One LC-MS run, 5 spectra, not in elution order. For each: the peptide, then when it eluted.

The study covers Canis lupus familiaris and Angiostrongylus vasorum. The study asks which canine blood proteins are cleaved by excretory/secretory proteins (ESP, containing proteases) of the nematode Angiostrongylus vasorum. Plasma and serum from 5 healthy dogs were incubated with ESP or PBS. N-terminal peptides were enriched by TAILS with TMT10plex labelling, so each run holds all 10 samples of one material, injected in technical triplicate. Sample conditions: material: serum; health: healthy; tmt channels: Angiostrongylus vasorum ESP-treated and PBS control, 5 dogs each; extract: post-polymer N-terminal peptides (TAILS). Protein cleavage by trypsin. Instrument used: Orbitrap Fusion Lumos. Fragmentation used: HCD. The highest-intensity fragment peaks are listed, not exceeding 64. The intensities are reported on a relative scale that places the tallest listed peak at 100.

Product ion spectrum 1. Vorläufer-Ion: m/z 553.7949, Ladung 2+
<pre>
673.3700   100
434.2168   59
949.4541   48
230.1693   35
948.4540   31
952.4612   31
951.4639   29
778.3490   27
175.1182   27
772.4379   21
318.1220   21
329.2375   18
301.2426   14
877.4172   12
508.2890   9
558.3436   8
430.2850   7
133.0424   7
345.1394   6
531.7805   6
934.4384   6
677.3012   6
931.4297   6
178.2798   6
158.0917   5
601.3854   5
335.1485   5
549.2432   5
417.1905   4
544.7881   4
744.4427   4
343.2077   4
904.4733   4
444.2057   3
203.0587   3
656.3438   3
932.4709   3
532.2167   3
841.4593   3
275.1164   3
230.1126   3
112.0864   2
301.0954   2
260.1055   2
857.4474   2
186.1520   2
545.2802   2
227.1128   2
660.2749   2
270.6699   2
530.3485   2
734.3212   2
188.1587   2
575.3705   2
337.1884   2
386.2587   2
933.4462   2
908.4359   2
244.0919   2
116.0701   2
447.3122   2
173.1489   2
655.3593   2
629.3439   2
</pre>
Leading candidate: (+229.16)-VTQDVC(+57.02)R
Reliability: 99%
Matched peaks:
175.1182  y1
335.1485  y2
434.2168  y3
549.2432  y4
677.3012  y5
778.3490  y6
329.2375  b1
430.2850  b2
558.3436  b3
673.3700  b4
772.4379  b5
932.4709  b6
158.0917  y1-NH3
318.1220  y2-NH3
417.1905  y3-NH3
532.2167  y4-NH3
660.2749  y5-NH3
655.3593  b4-H2O
656.3438  b4-NH3
301.2426  a1
530.3485  a3
744.4427  a5
904.4733  a6
544.7881  prec-H2O²⁺
545.2802  prec-NH3²⁺
230.1126  int. TQ
244.0919  int. QD
260.1055  int. VC(+57.02)
345.1394  int. TQD
444.2057  int. TQDV
112.0864  R-NH3 immonium
133.0424  C(cam) immonium
230.1693  whole tag
Elution time: 33.6 minutes

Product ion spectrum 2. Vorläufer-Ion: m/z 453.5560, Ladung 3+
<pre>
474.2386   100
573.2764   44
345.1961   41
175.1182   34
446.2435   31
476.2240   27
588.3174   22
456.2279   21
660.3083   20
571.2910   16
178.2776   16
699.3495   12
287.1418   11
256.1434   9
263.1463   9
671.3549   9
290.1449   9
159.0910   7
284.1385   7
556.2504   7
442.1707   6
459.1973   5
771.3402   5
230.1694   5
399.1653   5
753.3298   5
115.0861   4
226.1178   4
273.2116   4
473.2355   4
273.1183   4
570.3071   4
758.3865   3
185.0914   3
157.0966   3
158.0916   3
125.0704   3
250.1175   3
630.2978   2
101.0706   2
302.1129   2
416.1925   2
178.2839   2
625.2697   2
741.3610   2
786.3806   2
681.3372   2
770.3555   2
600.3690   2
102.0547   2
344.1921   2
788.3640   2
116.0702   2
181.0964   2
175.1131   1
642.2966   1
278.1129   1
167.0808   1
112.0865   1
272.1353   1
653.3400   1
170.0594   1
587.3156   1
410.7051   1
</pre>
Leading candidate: (+229.16)-DEPQSPWDR
Reliability: 99%
Matched peaks:
175.1182  y1
290.1449  y2
476.2240  y3
573.2764  y4
287.1418  y4²⁺
660.3083  y5
788.3640  y6
345.1961  b1
474.2386  b2
571.2910  b3
699.3495  b4
786.3806  b5
158.0916  y1-NH3
272.1353  y2-H2O
273.1183  y2-NH3
459.1973  y3-NH3
556.2504  y4-NH3
642.2966  y5-H2O
770.3555  y6-H2O
771.3402  y6-NH3
456.2279  b2-H2O
681.3372  b4-H2O
446.2435  a2
671.3549  a4
758.3865  a5
157.0966  int. SP-CO
167.0808  int. SP-H2O
185.0914  int. SP
226.1178  int. PQ
256.1434  int. PW-CO
284.1385  int. PW
302.1129  int. WD
399.1653  int. PWD
101.0706  Q immonium
102.0547  E immonium
112.0865  R-NH3 immonium
159.0910  W immonium
230.1694  whole tag
Elution time: 51.1 minutes

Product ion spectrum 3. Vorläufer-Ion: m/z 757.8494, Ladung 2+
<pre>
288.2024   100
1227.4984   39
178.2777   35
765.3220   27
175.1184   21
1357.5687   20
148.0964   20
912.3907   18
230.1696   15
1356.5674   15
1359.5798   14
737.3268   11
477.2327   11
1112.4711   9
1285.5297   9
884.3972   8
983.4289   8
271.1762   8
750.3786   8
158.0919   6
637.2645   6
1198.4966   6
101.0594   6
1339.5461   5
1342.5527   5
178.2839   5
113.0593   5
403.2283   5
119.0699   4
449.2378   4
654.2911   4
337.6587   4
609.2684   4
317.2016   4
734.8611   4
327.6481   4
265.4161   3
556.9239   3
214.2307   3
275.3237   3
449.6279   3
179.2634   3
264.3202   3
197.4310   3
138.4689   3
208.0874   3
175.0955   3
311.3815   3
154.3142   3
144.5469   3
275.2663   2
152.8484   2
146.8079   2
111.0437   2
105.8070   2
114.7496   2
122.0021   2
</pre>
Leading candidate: (+229.16)-SC(+57.02)C(+57.02)QFAEDLR
Reliability: 99%
Matched peaks:
175.1184  y1
288.2024  y2
403.2283  y3
750.3786  y6
1198.4966  y9
317.2016  b1
477.2327  b2
637.2645  b3
765.3220  b4
912.3907  b5
983.4289  b6
1112.4711  b7
1227.4984  b8
158.0919  y1-NH3
271.1762  y2-NH3
449.2378  a2
609.2684  a3
737.3268  a4
884.3972  a5
230.1696  whole tag
Elution time: 57.9 minutes

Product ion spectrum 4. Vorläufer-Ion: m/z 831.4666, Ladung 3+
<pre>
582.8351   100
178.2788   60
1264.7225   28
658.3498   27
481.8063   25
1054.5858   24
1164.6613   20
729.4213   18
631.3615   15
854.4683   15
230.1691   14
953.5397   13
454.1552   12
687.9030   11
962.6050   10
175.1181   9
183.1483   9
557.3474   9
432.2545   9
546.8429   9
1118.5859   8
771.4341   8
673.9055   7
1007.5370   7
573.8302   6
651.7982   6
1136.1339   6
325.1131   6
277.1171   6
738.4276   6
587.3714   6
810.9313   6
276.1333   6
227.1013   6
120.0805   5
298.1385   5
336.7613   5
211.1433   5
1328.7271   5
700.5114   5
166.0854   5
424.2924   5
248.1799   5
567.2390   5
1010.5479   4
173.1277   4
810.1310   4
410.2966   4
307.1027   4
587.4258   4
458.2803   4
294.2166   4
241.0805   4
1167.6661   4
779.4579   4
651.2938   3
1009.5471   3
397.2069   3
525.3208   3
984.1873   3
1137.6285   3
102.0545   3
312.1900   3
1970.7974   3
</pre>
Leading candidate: (+229.16)-K(+229.16)LFDSDPITVM(+15.99)IPEAVSR
Reliability: 99%
Matched peaks:
175.1181  y1
432.2545  y4
658.3498  y6
771.4341  y7
1118.5859  y10
1328.7271  y12
587.4258  b1
294.2166  b1²⁺
700.5114  b2
424.2924  b3²⁺
962.6050  b4
481.8063  b4²⁺
525.3208  b5²⁺
1164.6613  b6
582.8351  b6²⁺
631.3615  b7²⁺
687.9030  b8²⁺
738.4276  b9²⁺
854.4683  y8-CH4SO
953.5397  y9-CH4SO
1054.5858  y10-CH4SO
1167.6661  y11-CH4SO
1264.7225  y12-CH4SO
573.8302  b6-H2O²⁺
729.4213  b9-H2O²⁺
810.1310  prec-CH4SO³⁺
183.1483  int. PI-CO
211.1433  int. PI
227.1013  int. PE
298.1385  int. PEA
312.1900  int. PIT
397.2069  int. PEAV
102.0545  E immonium
120.0805  F immonium
230.1691  whole tag
Elution time: 98.2 minutes

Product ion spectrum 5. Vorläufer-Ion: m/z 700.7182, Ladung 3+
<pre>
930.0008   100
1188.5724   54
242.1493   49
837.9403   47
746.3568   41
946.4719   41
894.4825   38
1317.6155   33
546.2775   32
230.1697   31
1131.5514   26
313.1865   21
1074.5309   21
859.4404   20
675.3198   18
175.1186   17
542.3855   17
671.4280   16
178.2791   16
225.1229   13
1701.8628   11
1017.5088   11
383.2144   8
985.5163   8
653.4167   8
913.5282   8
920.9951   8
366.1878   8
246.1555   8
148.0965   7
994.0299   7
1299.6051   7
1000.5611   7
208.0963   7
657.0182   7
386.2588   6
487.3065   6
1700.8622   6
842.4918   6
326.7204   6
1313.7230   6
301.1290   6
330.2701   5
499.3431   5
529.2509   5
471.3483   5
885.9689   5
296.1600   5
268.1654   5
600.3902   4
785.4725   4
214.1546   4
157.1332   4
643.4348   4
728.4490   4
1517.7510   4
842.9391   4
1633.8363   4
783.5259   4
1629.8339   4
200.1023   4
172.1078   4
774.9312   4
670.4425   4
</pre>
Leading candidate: LQALK(+229.16)EGGGASLAEYHAR
Reliability: 99%
Matched peaks:
175.1186  y1
246.1555  y2
383.2144  y3
546.2775  y4
675.3198  y5
746.3568  y6
859.4404  y7
946.4719  y8
1017.5088  y9
1074.5309  y10
1131.5514  y11
1188.5724  y12
1317.6155  y13
837.9403  y14²⁺
894.4825  y15²⁺
930.0008  y16²⁺
994.0299  y17²⁺
242.1493  b2
313.1865  b3
783.5259  b5
366.1878  y3-NH3
529.2509  y4-NH3
1299.6051  y13-H2O
885.9689  y15-NH3²⁺
920.9951  y16-H2O²⁺
985.5163  y17-NH3²⁺
225.1229  b2-NH3
296.1600  b3-NH3
214.1546  a2
172.1078  int. QA-CO
200.1023  int. QA
301.1290  int. YH
471.3483  int. LK(+229.16)
487.3065  int. K(+229.16)E
542.3855  int. ALK(+229.16)
600.3902  int. LK(+229.16)E
670.4425  int. QALK(+229.16)
671.4280  int. ALK(+229.16)E
230.1697  whole tag
Elution time: 52.2 minutes